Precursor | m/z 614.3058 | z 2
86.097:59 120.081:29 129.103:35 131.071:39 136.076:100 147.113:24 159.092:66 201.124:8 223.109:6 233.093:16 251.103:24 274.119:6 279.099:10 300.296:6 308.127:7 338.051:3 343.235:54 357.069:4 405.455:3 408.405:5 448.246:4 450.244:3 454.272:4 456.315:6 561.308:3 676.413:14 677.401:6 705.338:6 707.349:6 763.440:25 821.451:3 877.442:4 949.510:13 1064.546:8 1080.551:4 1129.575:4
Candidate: YDWSGYLPVK
Certainty: 0.99
Chemical formula: C60H82N12O16
Theoretical neutral mass: 1226.5972 Da
Mass error: -0.1 ppm
Bonds covered: 7 of 9
Protein: RanBD1 domain-containing protein (PF3D7_0404300, Q8I1Y6)
Residues: 536-545
Observed mass: 1226.597 Da
Stretches of unproven order: G5-Y6, P8-V9
Fragment matches: 86.097 (imm L/I), 129.103 (y1-H2O), 136.076 (imm Y), 147.113 (y1), 159.092 (imm W), 251.103 (a2), 274.119 (int(WS)), 279.099 (b2), 308.127 (int(SGY)), 343.235 (y3), 456.315 (y4), 676.413 (y6), 763.440 (y7), 949.510 (y8), 1064.546 (y9)

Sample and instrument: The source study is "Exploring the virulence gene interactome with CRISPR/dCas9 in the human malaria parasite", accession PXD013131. The material is from Plasmodium falciparum 3D7. Sample conditions: strain: 3D7. Digested with trypsin. Instrument and fragmentation method: Q Exactive HF-X, HCD.